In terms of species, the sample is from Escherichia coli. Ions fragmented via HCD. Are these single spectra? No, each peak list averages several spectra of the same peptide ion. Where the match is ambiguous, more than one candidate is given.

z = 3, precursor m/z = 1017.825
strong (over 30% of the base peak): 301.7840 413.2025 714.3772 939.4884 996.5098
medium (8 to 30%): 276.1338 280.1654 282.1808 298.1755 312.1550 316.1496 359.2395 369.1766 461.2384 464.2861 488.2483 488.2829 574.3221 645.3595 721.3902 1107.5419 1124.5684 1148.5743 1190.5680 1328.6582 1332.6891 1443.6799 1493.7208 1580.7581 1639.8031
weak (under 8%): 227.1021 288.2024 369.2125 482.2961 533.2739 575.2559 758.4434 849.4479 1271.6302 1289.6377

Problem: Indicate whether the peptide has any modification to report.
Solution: Yes (phosphorylation on Y6).

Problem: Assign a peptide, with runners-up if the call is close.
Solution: AIPTVY(+79.97)LFQNGQPVDGFQGPQPEEAIR
Est. probability: 85%
Not ruled out: AIPT(+79.97)VYLFQNGQPVDGFQGPQPEEAIR 15%
Localization is not certain.

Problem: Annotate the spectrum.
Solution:
227.1021,PE internal
276.1338,FQ internal
280.1654,PTV-H2O internal
282.1808,b3
288.2024,y2
298.1755,PTV internal
312.1550,PVD internal
359.2395,y3
369.1766,PVDG internal
461.2384,y8-H2O^2
464.2861,b5-H2O
482.2961,b5
488.2829,y4
714.3772,y6
939.4884,y8
996.5098,y9
1124.5684,y10
1271.6302,y11
1328.6582,y12
1443.6799,y13
1639.8031,y15

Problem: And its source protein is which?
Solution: Chaperedoxin (cnoX, P77395), residues 77 to 103.

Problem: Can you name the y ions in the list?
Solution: y2, y3, y4, y6, y8, y9, y10, y11, y12, y13 and y15.

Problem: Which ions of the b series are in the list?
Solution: b3 and b5.